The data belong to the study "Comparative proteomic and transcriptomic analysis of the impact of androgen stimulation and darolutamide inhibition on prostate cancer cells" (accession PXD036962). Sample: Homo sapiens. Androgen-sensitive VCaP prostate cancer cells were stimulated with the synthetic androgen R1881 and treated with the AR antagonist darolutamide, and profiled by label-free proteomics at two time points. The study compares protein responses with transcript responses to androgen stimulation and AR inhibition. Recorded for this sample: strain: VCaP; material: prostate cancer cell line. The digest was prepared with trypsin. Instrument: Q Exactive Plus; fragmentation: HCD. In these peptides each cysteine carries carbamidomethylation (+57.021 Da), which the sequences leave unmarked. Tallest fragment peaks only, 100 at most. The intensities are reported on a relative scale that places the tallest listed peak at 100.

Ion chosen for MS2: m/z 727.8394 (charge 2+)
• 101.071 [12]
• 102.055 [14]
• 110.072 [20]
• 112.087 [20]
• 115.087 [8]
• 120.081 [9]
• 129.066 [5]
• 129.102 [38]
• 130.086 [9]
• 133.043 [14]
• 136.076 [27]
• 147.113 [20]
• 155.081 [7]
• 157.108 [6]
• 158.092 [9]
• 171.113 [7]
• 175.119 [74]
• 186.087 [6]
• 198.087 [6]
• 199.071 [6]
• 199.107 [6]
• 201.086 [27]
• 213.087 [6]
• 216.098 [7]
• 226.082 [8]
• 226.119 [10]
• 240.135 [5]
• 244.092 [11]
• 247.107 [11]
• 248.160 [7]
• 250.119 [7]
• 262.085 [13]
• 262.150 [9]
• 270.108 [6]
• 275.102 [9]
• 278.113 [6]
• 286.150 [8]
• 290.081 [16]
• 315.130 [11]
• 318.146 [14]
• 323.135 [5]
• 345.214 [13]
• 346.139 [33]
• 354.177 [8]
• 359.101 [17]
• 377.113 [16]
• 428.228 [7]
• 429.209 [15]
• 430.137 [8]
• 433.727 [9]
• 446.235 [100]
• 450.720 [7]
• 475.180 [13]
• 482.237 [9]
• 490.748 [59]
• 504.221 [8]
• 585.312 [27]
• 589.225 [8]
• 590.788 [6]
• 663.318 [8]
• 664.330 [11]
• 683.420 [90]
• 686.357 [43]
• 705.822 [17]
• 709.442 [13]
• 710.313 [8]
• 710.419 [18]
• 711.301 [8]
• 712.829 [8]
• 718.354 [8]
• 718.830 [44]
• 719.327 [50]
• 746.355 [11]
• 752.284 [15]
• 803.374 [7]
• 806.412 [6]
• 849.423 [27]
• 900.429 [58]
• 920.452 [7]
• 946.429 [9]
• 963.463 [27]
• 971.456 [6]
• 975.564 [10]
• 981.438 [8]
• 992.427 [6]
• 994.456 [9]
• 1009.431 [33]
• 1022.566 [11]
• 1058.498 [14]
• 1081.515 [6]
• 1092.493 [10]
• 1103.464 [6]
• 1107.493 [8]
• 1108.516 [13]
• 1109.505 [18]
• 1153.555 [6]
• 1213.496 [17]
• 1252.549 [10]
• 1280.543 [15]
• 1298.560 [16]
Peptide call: (-17.03)-QYAENYTRPSSR
Conf.: 0.99
PTMs: cyclisation to pyroglutamate on the N-terminus; Mass error: +3.9 ppm; Bond coverage: 8 of 11; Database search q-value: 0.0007; Source protein: Leucine-rich repeat flightless-interacting protein 2 (LRRFIP2, Q9Y608); Taxon: Homo sapiens
Fragment matches: 101.071: Imm-Q; 102.055: Imm-E; 112.087: Imm-R-NH3; 136.076: Imm-Y; 157.108: y1-H2O+; 158.092: y1-NH3+; 175.119: y1+; 201.086: int(AE); 216.098: int(EN-CO); 226.082: int(EN-H2O); 244.092: int(EN); 247.107: a2+; 250.119: int(NY-CO); 262.150: y2+; 275.102: b2+; 278.113: int(NY); 315.130: int(AEN); 318.146: a3+; 346.139: b3+; 428.228: y4-H2O+; 429.209: y4-NH3+; 433.727: y7++; 446.235: y4+; 475.180: b4+; 482.237: y8-NH3++; 490.748: y8++; 585.312: y5-NH3+; 589.225: b5+; 590.788: y10++; 663.318: y11-H2O++; 686.357: y6-NH3+; 718.830: p-H2O++; 719.327: p-NH3++; 752.284: b6+; 849.423: y7-NH3+; 963.463: y8-NH3+; 981.438: a8+; 1009.431: b8+; 1092.493: y9-NH3+; 1252.549: a11+; 1280.543: b11+